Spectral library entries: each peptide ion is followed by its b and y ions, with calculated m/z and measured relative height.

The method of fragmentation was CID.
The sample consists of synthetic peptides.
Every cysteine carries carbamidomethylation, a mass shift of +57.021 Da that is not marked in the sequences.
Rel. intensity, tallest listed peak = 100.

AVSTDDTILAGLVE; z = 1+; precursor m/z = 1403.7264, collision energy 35
<peaks>
601.356 <6> (y6)
690.294 <1> (b7)
714.440 <2> (y7)
803.378 <5> (b8)
815.487 <1> (y8)
916.462 <12> (b9)
987.499 <32> (b10)
1044.521 <23> (b11)
1045.541 <3> (y10)
1157.605 <88> (b12)
1233.621 <2> (y12)
1256.673 <100> (b13)
</peaks>

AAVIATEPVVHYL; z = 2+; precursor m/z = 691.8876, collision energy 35
<peaks>
242.150 <8> (b3)
295.165 <5> (y2)
355.234 <13> (b4)
426.271 <19> (b5)
432.224 <40> (y3)
527.319 <12> (b6)
531.293 <7> (y4)
544.809 <2> (b11++)
571.316 <11> (y10++)
620.850 <9> (y11++)
626.340 <11> (b12++)
630.361 <4> (y5)
656.361 <49> (b7)
727.414 <100> (y6)
753.414 <1> (b8)
852.483 <4> (b9)
856.456 <25> (y7)
951.551 <30> (b10)
957.504 <58> (y8)
1028.541 <44> (y9)
1088.610 <9> (b11)
1141.625 <12> (y10)
</peaks>

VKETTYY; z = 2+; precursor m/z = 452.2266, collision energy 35
<peaks>
182.081 <55> (y1)
228.171 <13> (b2)
229.634 <2> (b4++)
345.145 <21> (y2)
357.213 <3> (b3)
361.690 <4> (b6++)
458.261 <3> (b4)
547.240 <3> (y4)
559.309 <16> (b5)
676.282 <20> (y5)
722.372 <100> (b6)
804.377 <10> (y6)
</peaks>